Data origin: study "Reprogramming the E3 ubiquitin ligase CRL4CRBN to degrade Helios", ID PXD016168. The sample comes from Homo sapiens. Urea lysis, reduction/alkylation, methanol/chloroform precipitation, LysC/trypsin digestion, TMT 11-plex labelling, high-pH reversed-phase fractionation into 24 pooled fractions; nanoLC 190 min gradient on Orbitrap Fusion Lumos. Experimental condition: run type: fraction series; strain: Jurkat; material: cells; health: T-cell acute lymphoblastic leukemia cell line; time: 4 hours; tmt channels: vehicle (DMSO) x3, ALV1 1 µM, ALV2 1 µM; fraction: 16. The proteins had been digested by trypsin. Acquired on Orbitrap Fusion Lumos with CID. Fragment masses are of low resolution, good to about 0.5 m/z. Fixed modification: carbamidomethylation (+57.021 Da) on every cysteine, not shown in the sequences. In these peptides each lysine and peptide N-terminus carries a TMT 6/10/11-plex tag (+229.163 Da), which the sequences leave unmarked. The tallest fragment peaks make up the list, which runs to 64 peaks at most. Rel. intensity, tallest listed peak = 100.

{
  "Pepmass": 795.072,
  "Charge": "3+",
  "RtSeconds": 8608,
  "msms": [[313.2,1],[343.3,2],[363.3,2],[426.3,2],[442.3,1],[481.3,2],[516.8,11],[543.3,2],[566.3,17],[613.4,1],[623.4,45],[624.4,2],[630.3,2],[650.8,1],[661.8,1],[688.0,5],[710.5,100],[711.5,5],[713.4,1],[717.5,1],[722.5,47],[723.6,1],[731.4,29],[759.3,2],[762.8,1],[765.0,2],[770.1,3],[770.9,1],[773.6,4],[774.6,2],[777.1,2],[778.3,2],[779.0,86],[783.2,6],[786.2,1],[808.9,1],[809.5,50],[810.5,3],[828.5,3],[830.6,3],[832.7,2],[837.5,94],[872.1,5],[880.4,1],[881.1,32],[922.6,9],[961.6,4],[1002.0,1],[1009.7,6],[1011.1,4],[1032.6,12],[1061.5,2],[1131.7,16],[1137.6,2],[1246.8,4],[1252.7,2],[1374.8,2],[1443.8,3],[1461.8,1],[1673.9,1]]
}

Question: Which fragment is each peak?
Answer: 363.3 (y3 +TSR) | 623.4 (y5 +PY) | 710.5 (y6 +S) | 809.5 (y7 +V) | 922.6 (y8 +I) | 1009.7 (y9 +S) | 1252.7 (y11 +DQ) | 830.6 (b6) | 961.6 (b7 +M) | 1032.6 (b8 +A) | 516.8 (b8^2) | 1131.7 (b9 +V) | 566.3 (b9^2) | 1246.8 (b10 +D) | 688.0 (b11^2 +Q) | 1461.8 (b12 +S) | 731.4 (b12^2) | 837.5 (b14^2 +IV) | 881.1 (b15^2 +S) | 1011.1 (b17^2 +PY) | 1061.5 (b18^2 +T) | 1443.8 (b12-H2O) | 722.5 (b12-H2O^2) | 779.0 (b13-H2O^2) | 828.5 (b14-H2O^2) | 872.1 (b15-H2O^2) | 624.4 (y5+i) | 711.5 (y6+i) | 810.5 (y7+i)

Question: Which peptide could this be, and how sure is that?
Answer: LVGSEDMAVDQSIVSPYTSR (99%)

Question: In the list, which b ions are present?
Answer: b6, b7, b8, b9, b10, b11, b12, b14, b15, b17 and b18.

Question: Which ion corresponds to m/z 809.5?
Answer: Ion: y7. m/z: 809.5. Corresponds to the last 7 residues (VSPYTSR), charge 1+.